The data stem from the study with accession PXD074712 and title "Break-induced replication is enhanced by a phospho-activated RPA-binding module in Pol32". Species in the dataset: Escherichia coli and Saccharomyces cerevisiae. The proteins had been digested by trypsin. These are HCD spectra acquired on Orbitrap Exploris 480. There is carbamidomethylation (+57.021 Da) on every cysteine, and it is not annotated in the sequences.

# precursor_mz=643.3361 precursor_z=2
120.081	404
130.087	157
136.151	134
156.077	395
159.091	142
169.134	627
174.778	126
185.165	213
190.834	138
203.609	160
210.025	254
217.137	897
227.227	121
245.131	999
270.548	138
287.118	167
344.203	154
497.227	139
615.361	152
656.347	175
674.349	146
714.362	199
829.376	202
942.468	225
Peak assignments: 156.08 (y_1), 217.14 (a_2), 245.13 (b_2), 287.12 (y_2), 344.20 (b_3), 497.23 (y_4-17), 714.36 (y_6), 829.38 (y_7), 942.47 (y_8)
Candidate sequences:
  LMVIDSIQVMH (99%)
PTMs: none; Elemental formula: C56H96N14O16S2; Precursor error: +0.5 ppm; Explained intensity: 52%; Cleavages seen: 6 of 10; Protein's organism: Escherichia coli; Measured neutral mass: 1284.658 Da; Cleavage: one end was not made by the enzyme; Order not shown by the fragments: L1-M2, S6-V9